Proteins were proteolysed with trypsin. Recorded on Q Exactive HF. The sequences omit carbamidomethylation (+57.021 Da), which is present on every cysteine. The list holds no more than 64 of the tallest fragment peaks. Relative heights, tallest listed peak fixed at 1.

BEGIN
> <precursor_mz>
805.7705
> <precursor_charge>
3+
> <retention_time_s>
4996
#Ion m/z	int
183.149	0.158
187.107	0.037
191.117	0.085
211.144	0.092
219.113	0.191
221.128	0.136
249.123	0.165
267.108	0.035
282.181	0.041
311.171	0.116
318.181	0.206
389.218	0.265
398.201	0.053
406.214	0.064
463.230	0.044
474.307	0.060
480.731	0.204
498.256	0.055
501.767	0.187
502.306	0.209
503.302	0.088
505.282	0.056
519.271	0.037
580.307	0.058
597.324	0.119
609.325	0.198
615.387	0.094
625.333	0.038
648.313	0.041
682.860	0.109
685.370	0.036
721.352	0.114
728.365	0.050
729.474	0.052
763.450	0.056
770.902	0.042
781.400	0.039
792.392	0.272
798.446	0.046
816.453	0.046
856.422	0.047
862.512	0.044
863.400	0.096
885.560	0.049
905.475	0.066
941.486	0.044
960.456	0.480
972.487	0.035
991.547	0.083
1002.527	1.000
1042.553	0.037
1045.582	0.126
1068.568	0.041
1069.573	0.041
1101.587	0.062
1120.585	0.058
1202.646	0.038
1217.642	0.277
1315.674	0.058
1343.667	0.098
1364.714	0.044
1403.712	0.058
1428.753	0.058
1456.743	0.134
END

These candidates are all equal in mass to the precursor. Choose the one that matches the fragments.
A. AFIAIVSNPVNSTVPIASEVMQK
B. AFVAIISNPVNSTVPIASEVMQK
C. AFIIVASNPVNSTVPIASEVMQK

Selected: B, AFVAIISNPVNSTVPIASEVMQK. How many b and y ions match? 14 for A, 16 for B and 14 for C.

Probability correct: 99%
Identified fragments:
mz,ion
406.214,y3
505.282,y4
721.352,y6
792.392,y7
905.475,y8
1002.527,y9
501.767,y9++
1101.587,y10
1202.646,y11
1403.712,y13
219.113,b2
318.181,b3
389.218,b4
502.306,b5
615.387,b6
816.453,b8
798.446,b8-H2O
191.117,a2
474.307,a5
183.149,internal-PI-CO
211.144,internal-PI
282.181,internal-PIA
311.171,internal-NPV
398.201,internal-SNPV
498.256,internal-PIASE
597.324,internal-PIASEV